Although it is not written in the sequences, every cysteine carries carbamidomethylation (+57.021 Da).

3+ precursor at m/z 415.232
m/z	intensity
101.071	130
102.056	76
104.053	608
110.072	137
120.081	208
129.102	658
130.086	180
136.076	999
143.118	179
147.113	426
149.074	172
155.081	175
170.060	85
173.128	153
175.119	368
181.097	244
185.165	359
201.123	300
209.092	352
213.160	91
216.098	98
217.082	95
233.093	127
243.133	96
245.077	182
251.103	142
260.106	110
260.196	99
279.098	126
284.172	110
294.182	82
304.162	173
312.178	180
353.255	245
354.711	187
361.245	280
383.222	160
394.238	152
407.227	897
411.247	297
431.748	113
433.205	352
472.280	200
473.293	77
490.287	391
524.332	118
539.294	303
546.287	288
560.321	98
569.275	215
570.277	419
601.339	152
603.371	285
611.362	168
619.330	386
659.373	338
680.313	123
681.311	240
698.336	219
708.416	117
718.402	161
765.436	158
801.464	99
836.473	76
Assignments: 101.071 Q immonium, 110.072 H immonium, 129.102 y1-18, 130.086 y1-17, 136.076 Y immonium, 147.113 y1, 173.128 a2, 201.123 b2, 284.172 y2, 560.321 y4, 801.464 y6
Putative peptide: VTNQLQYLHK - 0.99
Modifications: none | Elemental formula: C56H90N16O16 | Calculated monoisotopic mass: 1242.6721 Da | Share of listed intensity explained: 22% | Bond coverage: 5 of 9 | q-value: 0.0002 | Protein: Bromodomain-containing protein 2 (Brd2, Q7JJ13) | Protein positions: 74-83 | Precursor neutral mass: 1242.674 Da | Order taken from the database: V1-T2, N3-Q4, L5-Q6, Y7-L8

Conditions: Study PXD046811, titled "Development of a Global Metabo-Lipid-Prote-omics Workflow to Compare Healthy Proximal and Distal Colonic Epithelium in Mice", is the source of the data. Sample organism: Mus musculus. The sample: genotype: wild type; health: healthy. Digestion protease: trypsin. Which instrument and fragmentation? Q Exactive HF-X and HCD.